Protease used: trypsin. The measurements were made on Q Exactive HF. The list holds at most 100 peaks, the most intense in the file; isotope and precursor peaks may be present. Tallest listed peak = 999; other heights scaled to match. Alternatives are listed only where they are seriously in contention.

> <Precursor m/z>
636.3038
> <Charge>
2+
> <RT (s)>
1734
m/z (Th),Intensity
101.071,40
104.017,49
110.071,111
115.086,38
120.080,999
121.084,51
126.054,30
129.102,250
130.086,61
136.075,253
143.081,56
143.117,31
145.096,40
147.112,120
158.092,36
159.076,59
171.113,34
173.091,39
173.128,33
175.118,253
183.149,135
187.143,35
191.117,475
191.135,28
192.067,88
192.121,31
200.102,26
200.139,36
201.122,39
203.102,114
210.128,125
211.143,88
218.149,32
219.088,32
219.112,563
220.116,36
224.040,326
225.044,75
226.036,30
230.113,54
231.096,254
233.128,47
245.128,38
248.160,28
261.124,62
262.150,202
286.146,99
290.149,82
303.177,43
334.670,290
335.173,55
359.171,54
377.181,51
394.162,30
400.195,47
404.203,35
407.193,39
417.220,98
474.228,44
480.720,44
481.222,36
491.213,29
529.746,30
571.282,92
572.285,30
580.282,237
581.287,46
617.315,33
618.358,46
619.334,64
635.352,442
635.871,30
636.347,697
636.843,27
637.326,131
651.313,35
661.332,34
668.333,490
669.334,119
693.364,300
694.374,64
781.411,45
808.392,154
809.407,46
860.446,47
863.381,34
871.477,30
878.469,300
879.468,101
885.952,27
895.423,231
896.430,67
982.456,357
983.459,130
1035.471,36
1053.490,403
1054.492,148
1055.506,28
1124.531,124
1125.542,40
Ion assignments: 175.118 (y1 +R), 303.177 (y2 +Q), 417.220 (y3 +N), 580.282 (y4 +Y), 693.364 (y5 +L), 808.392 (y6 +D), 895.423 (y7 +S), 982.456 (y8 +S), 1053.490 (y9 +A), 1124.531 (y10 +A), 219.112 (b2 +FA), 290.149 (b3 +A), 377.181 (b4 +S), 158.092 (y1-NH3), 400.195 (y3-NH3), 359.171 (b4-H2O), 191.117 (a2), 115.086 (int(AA-CO)), 143.081 (int(AA)), 159.076 (int(AS)), 230.113 (int(AAS)), 101.071 (immonium Q), 120.080 (immonium F), 136.075 (immonium Y), 121.084 (immonium F iso1), 192.121 (a2 iso1), 220.116 (b2 iso1), 581.287 (y4 iso1), 896.430 (y7 iso1), 983.459 (y8 iso1), 1054.492 (y9 iso1), 1125.542 (y10 iso1)
Likeliest peptide: FAASSDLYNQR, firm
Formula: C55H82N16O19 | Calculated monoisotopic mass: 1270.5942 Da | Mass error: -0.9 ppm | Explained intensity: 46% | Cleavages seen: 10 of 10 | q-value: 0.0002 | Observed mass: 1270.593 Da | Residues whose order the peaks leave open: none